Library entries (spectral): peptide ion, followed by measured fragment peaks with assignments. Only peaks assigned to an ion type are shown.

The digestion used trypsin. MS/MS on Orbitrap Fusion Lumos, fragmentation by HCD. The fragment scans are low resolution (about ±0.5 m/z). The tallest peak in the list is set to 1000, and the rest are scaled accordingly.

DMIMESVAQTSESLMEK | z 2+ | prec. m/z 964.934
<1570.8, 145> y14 M+1
<1569.7, 280> y14
<1439.8, 178> y13 M+1
<1438.7, 324> y13
<1310.7, 251> y12 M+1
<1309.7, 430> y12
<1223.6, 134> y11 M+1
<1222.6, 252> y11
<1124.6, 421> y10 M+1
<1123.6, 1000> y10
<1053.5, 153> y9 M+1
<1052.6, 303> y9
<1035.5, 196> y9-NH3
<925.5, 121> y8 M+1
<924.5, 500> y8
<823.4, 305> y7
<736.4, 146> y6
<607.4, 295> y5
<562.2, 121> y10++
<407.2, 160> y3
<360.2, 563> b3
<247.1, 534> b2
<219.1, 252> a2
Estimated confidence: 0.99